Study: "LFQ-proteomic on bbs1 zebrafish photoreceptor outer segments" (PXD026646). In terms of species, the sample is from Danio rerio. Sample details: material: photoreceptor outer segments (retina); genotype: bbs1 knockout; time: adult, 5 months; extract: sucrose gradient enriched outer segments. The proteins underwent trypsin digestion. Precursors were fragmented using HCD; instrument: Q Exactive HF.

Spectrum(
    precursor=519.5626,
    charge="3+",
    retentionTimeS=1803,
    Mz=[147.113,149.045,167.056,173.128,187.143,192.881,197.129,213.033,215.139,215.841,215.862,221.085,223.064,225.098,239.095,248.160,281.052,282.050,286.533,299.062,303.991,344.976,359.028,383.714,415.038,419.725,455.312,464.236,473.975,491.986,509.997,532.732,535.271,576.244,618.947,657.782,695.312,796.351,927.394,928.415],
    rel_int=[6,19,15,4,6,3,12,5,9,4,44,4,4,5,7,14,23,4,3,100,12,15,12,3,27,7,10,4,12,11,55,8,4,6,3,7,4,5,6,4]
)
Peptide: EIYSHMTC[+57.0215]ATDTK (0.90)
Modified residues: carbamidomethylation on C8
Elemental formula: C64H101N17O24S2
Calculated mass: 1555.6647 Da
Matched intensity: 14%
Backbone bonds with an ion: 10 of 12
Species: Danio rerio
Measured neutral mass: 1555.666 Da
Stretches of unproven order: E1-I2, T10-D11
Assigned peaks: y2 = 248.160; a2 = 215.139; y9(2+) = 532.732; y11(2+) = 657.782; y8 = 927.394; y10(2+) = 576.244; y1 = 147.113; y7 = 796.351; y4 = 464.236; y5 = 535.271; y6 = 695.312